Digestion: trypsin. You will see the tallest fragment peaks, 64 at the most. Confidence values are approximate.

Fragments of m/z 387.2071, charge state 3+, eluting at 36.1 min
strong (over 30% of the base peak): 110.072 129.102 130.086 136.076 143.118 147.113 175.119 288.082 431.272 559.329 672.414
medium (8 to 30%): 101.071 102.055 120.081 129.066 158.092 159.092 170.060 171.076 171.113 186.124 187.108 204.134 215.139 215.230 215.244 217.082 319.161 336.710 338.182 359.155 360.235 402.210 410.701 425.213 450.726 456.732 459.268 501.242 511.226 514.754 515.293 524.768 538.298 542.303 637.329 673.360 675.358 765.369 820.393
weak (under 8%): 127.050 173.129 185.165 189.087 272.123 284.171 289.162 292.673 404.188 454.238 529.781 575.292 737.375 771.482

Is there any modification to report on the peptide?
Yes, the peptide carries deamidation on N2.

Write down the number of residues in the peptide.
Number of residues: 11.

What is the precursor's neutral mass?
Mass (neutral) 1158.599 Da, computed as (m/z − 1.00728) × 3.

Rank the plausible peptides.
1) TN(+0.98)GDVIQAGKR | 0.99

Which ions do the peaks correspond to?
101.07  Imm-Q
158.09  y1-NH3
175.12  y1
189.09  a2
217.08  b2
272.12  int. GDV
288.08  int. N(+0.98)GD
336.71  y6^2
360.24  y3
431.27  y4
529.78  y10^2
542.30  y5-NH3
559.33  y5
672.41  y6
771.48  y7

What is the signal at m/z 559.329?
m/z 559.329 is y5: the last 5 residues (QAGKR), charge 1+.